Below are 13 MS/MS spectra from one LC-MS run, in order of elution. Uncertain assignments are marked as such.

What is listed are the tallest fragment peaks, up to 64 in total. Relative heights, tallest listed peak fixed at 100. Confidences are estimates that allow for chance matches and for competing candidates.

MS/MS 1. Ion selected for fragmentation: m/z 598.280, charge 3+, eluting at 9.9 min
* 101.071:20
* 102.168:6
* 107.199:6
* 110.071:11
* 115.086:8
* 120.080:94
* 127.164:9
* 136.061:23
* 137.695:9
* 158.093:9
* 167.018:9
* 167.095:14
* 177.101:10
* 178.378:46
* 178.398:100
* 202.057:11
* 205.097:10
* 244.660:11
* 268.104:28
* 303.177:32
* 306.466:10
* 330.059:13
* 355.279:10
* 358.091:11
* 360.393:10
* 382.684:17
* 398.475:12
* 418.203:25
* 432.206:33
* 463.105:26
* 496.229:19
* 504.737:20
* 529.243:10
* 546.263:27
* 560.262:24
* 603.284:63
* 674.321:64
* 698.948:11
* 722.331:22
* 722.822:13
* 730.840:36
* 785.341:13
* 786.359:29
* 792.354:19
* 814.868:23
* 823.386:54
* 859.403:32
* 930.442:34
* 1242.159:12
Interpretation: FGQGAHH(+57.02)AAGQAGNEAGR 0.35; else FGQGAH(+57.02)HAAGQAGNEAGR 0.35
Labelled peaks (top candidate):
120.080  Imm-F
674.321  y7
603.284  y6
823.386  y17^2+
730.840  y15^2+
930.442  y10
859.403  y9
303.177  y3
786.359  y16-17^2+
546.263  y5
560.262  b11^2+
814.868  y17-17^2+
722.331  y15-17^2+
101.071  Imm-Q
792.354  b7
496.229  b10^2+
110.071  Imm-H
529.243  y5-17
177.101  a2
205.097  b2
158.093  y1-17

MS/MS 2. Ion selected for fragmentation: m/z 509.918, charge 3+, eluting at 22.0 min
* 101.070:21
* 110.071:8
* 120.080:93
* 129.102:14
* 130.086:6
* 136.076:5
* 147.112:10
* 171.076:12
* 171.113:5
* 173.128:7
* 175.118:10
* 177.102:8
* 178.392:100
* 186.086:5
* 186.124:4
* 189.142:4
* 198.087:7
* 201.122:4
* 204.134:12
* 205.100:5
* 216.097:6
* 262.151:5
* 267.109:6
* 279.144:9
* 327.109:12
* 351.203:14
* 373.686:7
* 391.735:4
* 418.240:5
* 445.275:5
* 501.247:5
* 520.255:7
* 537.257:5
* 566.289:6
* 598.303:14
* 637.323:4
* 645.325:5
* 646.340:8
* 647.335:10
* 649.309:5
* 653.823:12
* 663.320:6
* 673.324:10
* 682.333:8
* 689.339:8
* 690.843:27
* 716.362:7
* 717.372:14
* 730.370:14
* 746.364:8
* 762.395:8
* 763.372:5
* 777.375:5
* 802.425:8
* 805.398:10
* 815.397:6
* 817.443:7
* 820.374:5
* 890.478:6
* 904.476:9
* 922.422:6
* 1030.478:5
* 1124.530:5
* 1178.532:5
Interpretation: FGQGVH(+57.02)HAASQFGK 0.35; else FGQGVHH(+57.02)AASQFGK 0.35
Labelled peaks (top candidate):
120.080  Imm-F
690.843  y13^2+
101.070  Imm-Q
129.102  y1-18
598.303  y11^2+
351.203  y3
653.823  y12-17^2+
204.134  y2
147.112  y1
177.102  a2
110.071  Imm-H
682.333  y13-17^2+
520.255  y9^2+
130.086  y1-17
566.289  y5
820.374  b7
205.100  b2
186.124  y2-18
637.323  y6

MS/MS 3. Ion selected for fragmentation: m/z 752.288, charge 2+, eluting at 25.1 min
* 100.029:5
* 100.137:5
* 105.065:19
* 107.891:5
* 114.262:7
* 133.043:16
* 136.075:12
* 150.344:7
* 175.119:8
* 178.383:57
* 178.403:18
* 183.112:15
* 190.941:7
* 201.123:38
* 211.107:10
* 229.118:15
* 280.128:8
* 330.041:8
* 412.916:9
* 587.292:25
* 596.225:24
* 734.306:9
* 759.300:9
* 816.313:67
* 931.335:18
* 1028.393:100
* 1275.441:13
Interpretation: EVSC(+57.02)PDGYTC(+57.02)C(+57.02)R 0.99
Modifications: carbamidomethylation on C4, carbamidomethylation on C10 and carbamidomethylation on C11
Monoisotopic mass: 1502.5588 Da
From protein: Progranulin (GRN, P28799)
Labelled peaks:
1028.393  y8
816.313  y6
201.123  a2
596.225  y4
931.335  y7
133.043  Imm-C(cam)
229.118  b2
1275.441  y10
136.075  Imm-Y
211.107  b2-18
759.300  y5
175.119  y1

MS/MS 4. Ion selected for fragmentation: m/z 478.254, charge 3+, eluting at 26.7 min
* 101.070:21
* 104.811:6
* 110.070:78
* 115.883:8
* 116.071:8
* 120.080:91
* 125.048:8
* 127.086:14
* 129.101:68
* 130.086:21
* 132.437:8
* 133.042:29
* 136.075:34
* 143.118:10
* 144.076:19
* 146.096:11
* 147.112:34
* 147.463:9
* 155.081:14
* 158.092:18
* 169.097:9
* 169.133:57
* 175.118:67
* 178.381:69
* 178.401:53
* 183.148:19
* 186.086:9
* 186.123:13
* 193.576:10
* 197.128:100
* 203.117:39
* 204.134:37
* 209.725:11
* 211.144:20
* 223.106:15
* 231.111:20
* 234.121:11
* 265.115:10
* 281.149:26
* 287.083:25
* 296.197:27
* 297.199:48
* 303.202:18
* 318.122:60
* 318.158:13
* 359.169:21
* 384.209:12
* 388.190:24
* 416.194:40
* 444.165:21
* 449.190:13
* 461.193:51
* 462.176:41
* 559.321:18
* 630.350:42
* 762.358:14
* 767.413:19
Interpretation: (+26.02)-FGQGIHHAAGQVGK 0.90
Modifications: an acetaldehyde adduct on the N-terminus
Monoisotopic mass: 1431.7371 Da
From protein: Suprabasin (SBSN, Q6UWP8)
Labelled peaks:
120.080  Imm-F
110.070  Imm-H
129.101  y1-18
630.350  y7
416.194  b4
203.117  a2
204.134  y2
147.112  y1
130.086  y1-17
359.169  b3
101.070  Imm-Q
231.111  b2
767.413  y8
303.202  y3
559.321  y6
186.123  y2-18
384.209  y8^2+
146.096  a1

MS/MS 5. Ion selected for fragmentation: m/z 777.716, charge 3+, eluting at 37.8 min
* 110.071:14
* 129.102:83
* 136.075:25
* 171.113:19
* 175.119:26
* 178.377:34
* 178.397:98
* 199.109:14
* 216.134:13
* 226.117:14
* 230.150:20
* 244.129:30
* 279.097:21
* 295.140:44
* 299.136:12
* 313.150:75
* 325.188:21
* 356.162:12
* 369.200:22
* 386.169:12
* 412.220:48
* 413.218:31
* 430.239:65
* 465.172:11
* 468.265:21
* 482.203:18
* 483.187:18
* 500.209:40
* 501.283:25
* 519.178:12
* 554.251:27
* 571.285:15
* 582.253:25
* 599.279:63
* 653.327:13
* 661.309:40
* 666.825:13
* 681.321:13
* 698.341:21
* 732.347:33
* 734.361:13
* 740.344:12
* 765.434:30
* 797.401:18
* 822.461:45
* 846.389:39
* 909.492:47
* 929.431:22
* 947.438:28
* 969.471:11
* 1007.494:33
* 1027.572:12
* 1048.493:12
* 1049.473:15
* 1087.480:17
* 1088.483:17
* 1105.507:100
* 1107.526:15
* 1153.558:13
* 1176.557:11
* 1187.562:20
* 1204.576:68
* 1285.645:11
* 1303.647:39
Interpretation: (+57.02)-VSSVPSNSNVVVGTTNAC(+57.02)APSAR 0.70
Labelled peaks:
1105.507  y11
129.102  a1
313.150  b3-18
1204.576  y12
430.239  y4
599.279  internal PSNSNV
412.220  b4-18
500.209  internal PSNSN
661.309  y6
1303.647  y13
846.389  y8
732.347  y7
413.218  y4-17
244.129  b2
947.438  y9
175.119  y1
501.283  y5
929.431  b9
1187.562  y12-17
1088.483  y11-17
226.117  b2-18
216.134  a2
1048.493  y10
386.169  internal PSNS
299.136  internal PSN
1285.645  y13-18

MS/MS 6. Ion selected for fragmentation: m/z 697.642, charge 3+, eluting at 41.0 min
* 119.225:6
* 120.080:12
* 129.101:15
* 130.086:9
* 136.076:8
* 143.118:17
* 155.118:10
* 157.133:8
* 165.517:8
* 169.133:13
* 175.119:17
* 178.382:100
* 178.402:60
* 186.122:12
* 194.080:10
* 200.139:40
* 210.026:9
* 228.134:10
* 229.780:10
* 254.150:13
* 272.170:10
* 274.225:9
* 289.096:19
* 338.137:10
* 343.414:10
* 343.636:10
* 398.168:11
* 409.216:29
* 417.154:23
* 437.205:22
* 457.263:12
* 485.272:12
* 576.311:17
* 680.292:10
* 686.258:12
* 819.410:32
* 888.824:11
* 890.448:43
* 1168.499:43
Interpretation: (+57.02)-C(+57.02)AQPGDQC(+57.02)QVAGWGTTAAR 0.40
Labelled peaks:
890.448  y9
819.410  y8
417.154  b3
289.096  b2
576.311  y6
175.119  y1
686.258  b6
398.168  internal QPGD
228.134  internal VAG

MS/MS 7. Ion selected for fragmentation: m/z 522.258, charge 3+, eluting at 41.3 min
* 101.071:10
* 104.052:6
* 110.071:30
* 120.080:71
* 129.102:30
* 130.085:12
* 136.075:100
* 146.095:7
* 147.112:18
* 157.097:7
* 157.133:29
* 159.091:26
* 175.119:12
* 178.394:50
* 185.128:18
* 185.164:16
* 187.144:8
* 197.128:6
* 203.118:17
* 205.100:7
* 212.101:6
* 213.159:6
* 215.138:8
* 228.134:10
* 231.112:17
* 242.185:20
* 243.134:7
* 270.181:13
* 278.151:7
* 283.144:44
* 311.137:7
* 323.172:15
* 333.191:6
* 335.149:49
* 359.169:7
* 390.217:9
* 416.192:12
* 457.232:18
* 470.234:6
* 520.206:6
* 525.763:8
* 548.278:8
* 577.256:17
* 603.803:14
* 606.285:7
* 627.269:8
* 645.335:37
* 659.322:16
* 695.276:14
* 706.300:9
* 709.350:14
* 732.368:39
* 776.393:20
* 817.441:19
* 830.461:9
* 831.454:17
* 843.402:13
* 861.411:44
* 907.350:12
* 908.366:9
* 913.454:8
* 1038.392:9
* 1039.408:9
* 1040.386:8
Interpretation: (+26.02)-FGQGVHHGLSEGWK 0.50
Labelled peaks:
120.080  Imm-F
129.102  y1-18
110.071  Imm-H
159.091  Imm-W
776.393  y7
457.232  y8^2+
147.112  y1
231.112  b2
203.118  a2
659.322  y12-17^2+
603.803  y11^2+
130.085  y1-17
416.192  b4
101.071  Imm-Q
390.217  y3
913.454  y8
525.763  y9^2+
146.095  a1
606.285  y5
359.169  b3
333.191  y2

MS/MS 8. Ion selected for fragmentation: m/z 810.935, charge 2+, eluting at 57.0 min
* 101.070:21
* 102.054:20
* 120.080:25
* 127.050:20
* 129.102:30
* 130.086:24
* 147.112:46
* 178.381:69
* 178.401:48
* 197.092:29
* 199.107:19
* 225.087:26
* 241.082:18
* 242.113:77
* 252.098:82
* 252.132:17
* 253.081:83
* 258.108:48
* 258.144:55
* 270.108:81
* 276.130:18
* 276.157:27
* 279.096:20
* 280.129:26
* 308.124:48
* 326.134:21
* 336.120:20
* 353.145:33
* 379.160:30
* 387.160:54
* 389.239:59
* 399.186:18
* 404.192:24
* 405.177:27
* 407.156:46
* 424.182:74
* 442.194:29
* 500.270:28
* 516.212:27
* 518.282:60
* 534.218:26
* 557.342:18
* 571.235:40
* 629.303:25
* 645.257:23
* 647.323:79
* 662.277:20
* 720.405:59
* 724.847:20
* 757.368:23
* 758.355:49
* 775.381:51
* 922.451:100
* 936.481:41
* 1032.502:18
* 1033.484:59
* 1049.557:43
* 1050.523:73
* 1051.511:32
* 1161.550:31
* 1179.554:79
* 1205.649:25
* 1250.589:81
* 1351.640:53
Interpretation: SVGATGVITDYPTALR 0.85
Modifications: none
Monoisotopic mass: 1619.8519 Da
From protein: Lysophospholipase D GDPD3 (GDPD3, Q7L5L3)
Labelled peaks:
720.405  y6
1049.557  y9
936.481  y8
1205.649  y11
557.342  y5

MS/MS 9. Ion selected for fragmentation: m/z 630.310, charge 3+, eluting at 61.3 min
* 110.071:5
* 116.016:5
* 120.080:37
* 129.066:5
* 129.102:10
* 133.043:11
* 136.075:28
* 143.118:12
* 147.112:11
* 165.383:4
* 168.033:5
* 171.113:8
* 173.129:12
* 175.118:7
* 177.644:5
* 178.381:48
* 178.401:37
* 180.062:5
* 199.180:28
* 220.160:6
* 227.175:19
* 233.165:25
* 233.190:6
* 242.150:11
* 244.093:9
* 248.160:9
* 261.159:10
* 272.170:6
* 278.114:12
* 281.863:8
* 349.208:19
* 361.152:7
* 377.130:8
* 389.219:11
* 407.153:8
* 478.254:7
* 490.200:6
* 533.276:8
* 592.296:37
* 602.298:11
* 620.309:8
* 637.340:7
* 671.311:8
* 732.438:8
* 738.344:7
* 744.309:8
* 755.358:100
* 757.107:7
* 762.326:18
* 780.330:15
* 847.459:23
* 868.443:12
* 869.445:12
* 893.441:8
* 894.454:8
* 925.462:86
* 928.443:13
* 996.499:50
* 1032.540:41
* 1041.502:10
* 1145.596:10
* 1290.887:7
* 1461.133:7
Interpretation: FLQGSSC(+57.02)IAGIYNETTK 0.99
Modifications: carbamidomethylation on C7
Monoisotopic mass: 1887.9037 Da
From protein: Desmoplakin (DSP, P15924)
Labelled peaks:
755.358  y6
925.462  y8
996.499  y9
120.080  Imm-F
592.296  y5
136.075  Imm-Y
233.165  a2
349.208  y3
762.326  b7-18
780.330  b7
143.118  internal GI-28
278.114  internal YN
869.445  y7 iso1
868.443  y7
389.219  b3
147.112  y1
602.298  b6-18
133.043  Imm-C(cam)
242.150  internal LQ
129.102  y1-18
261.159  b2
248.160  y2
244.093  internal NE
407.153  internal YNE
171.113  internal GI
533.276  b5
620.309  b6
361.152  internal SC(+57.02)I
478.254  y4
129.066  internal AG

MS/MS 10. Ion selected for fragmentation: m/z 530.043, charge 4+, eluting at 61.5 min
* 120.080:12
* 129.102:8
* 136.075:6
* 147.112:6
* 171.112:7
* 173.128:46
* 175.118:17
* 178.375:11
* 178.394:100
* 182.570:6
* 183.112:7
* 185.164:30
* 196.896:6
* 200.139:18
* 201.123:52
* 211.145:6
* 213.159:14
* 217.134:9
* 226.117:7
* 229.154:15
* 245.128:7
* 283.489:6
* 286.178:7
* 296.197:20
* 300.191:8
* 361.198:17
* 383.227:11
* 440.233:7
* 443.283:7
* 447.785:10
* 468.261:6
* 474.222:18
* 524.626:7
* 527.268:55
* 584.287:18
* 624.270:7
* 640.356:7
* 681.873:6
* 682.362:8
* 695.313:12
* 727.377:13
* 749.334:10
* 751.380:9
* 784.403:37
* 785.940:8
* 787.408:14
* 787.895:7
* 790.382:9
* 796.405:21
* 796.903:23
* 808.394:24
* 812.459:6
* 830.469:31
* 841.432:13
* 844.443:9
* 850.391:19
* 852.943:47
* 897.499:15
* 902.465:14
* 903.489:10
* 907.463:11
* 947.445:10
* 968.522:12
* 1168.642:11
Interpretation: ISLVLGGDH(+57.02)SLAIGSISGHAR 0.65; else ISLVLGGD(+57.02)HSLAIGSISGHAR 0.05
Labelled peaks (top candidate):
527.268  y5
201.123  b2
852.943  y17^2+
173.128  a2
784.403  y8
830.469  b17-18^2+
185.164  internal LV-28
796.903  y16^2+ iso1
796.405  y16^2+
296.197  b3-18
175.118  y1
897.499  y9
902.465  y18^2+
787.408  y16-18^2+
213.159  internal LV
727.377  y7
968.522  y10
1168.642  y12
844.443  y17-17^2+
300.191  internal SLV
640.356  y6
787.895  y16-17^2+
183.112  b2-18
440.233  y4
171.112  internal LG
681.873  y13^2+

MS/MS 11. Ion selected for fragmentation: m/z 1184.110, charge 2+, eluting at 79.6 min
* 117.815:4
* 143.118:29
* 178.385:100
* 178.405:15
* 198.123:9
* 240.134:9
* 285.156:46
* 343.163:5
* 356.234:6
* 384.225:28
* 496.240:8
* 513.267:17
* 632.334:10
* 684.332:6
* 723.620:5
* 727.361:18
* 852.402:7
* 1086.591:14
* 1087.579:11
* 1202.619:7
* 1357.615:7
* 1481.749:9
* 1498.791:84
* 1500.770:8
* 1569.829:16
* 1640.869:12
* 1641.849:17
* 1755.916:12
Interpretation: (+57.02)-LNVEVDAAPTVDLNQVLNETR 0.35
Labelled peaks:
1498.791  y13
285.156  b2
143.118  a1
384.225  b3
727.361  b6
513.267  b4
1569.829  y14
1086.591  y9
1640.869  y15
632.334  y5
1481.749  y13-17
240.134  internal AAP
496.240  b4-17
852.402  b8-17
356.234  a3
343.163  internal NVE

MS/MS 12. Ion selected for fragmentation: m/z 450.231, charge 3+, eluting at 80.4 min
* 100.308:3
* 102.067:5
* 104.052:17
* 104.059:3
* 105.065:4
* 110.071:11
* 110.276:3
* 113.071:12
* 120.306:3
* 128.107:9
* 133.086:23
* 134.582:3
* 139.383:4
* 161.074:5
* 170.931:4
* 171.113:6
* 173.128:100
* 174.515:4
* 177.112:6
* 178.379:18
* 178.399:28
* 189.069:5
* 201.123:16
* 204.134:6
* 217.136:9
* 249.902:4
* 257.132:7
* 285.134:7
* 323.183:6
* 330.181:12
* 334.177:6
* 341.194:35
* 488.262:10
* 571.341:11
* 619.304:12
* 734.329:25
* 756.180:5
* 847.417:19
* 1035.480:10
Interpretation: SIIGMIDMFH(+57.02)K 0.40; else SIIGMIDMFHK(+57.02) 0.35
Labelled peaks (top candidate):
173.128  a2
341.194  y2
734.329  y5
847.417  y6
104.052  Imm-M
201.123  b2
619.304  y4
110.071  Imm-H
488.262  y3
1035.480  y8
323.183  y2-18
171.113  internal IG
189.069  internal GM
161.074  internal GM-28

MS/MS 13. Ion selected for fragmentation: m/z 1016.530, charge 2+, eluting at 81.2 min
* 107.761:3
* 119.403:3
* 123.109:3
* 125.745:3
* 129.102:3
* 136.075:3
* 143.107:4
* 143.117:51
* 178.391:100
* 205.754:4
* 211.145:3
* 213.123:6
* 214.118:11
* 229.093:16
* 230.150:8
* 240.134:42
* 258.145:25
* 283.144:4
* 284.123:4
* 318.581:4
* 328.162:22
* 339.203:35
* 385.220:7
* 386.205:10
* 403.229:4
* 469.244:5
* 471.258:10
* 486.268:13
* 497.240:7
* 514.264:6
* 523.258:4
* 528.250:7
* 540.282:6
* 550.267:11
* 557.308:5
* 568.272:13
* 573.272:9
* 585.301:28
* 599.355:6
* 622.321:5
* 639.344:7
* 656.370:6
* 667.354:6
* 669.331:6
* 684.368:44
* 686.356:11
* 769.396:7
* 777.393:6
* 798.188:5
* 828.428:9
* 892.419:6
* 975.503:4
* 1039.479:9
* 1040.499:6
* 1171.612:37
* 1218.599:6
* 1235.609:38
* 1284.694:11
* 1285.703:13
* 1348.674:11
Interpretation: (+57.02)-ISVNNVLPVFDNLM(+15.99)QQK 0.75
Labelled peaks:
143.117  a1
684.368  b6
240.134  b2-18
1235.609  y10
1171.612  y10-64
339.203  b3-18
585.301  b5
258.145  b2
328.162  internal VNN
229.093  internal NN
568.272  b5-17
1285.703  y11-64 iso1
486.268  y4-64
1348.674  y11
214.118  internal VN
1284.694  y11-64
550.267  y4
386.205  y3-17
471.258  b4
1039.479  y8
230.150  a2
385.220  y3-18
777.393  y6
599.355  y5-64
656.370  a6
1218.599  y10-17
892.419  y7
557.308  a5
403.229  y3
211.145  internal LP
129.102  y1-18

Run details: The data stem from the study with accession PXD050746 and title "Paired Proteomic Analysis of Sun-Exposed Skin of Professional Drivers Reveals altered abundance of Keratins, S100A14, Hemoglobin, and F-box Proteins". Sampled organism(s): Homo sapiens. Paired proteomic study of facial skin from professional drivers, whose one side of the face receives more sun through the vehicle window than the other. Each participant gave one sample from each side of the face; this dataset is the validation cohort of seven bus drivers, compared to an earlier cohort measured on another instrument. Sample details: material: facial skin (microdermabrasion sample). Protease for the digest: trypsin. Note that the data were acquired on Orbitrap Fusion Lumos with HCD fragmentation.